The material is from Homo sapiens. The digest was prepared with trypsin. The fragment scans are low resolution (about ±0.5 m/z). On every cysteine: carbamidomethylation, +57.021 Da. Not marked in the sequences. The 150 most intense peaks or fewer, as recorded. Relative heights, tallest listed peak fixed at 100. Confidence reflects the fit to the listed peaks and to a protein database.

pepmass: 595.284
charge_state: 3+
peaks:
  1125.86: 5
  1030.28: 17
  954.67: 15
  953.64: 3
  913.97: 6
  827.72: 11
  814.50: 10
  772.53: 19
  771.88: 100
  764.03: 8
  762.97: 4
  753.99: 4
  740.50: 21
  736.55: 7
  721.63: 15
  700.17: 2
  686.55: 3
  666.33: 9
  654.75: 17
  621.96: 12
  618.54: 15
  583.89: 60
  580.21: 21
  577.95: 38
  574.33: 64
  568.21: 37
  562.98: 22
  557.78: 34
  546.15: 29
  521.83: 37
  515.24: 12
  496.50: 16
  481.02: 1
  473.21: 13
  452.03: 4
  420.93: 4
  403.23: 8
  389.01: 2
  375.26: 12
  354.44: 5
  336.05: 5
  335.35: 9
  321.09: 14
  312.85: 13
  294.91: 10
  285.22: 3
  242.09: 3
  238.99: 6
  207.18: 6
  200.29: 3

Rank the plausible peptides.
IQAQEDREKGQM(ox)PHT, 0.99

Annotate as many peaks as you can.
771.88  y13^2+
577.95  b10^2+
557.78  y14^3+
515.24  y13^3+
814.50  y7
736.55  y12^2+
238.99  y2-H2O
336.05  y3-H2O
762.97  y13-H2O^2+
285.22  a3
242.09  b2

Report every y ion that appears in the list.
y7, y12, y13 and y14.

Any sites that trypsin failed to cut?
Yes; the enzyme missed 2, after R7 and K9.